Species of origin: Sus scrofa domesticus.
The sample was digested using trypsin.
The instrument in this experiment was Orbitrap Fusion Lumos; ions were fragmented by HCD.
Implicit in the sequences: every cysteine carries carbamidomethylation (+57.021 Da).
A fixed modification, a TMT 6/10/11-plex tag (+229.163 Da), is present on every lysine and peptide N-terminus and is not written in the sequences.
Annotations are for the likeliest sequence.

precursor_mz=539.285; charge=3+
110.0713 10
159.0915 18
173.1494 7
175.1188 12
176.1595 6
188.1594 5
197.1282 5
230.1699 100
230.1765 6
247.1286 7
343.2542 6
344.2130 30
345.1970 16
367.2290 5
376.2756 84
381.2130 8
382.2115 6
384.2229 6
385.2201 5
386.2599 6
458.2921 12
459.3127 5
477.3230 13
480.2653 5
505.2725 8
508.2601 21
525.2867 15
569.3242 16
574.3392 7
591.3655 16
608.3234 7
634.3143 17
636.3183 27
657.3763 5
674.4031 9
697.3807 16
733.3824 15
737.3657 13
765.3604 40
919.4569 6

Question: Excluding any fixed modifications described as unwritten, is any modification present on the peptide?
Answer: None.

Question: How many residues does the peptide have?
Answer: 11 amino acid residues.

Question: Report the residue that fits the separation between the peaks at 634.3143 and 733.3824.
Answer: Peak-to-peak difference 99.0681; matches valine (V), residue mass 99.0684.

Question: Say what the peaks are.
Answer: y1 +R = 175.1188, y4 +QTT = 505.2725, y5 +E = 634.3143, y6 +V = 733.3824, y7 +W = 919.4569, b1 +N = 344.2130, b3 +PQ = 569.3242, b4 +Q = 697.3807, immonium W = 159.0915, intact tag = 230.1699

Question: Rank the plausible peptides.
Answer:
1) NPQQWVEQTTR (99%)

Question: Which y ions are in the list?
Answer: y1, y4, y5, y6 and y7.

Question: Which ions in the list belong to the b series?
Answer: b1, b3 and b4.

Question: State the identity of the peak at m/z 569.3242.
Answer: That peak, m/z 569.3242, is b3: the first 3 residues (NPQ), charge 1+.

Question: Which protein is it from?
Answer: Torsin-1A-interacting protein 1 (TOR1AIP1, A0A0B8RS71), residues 293 to 303.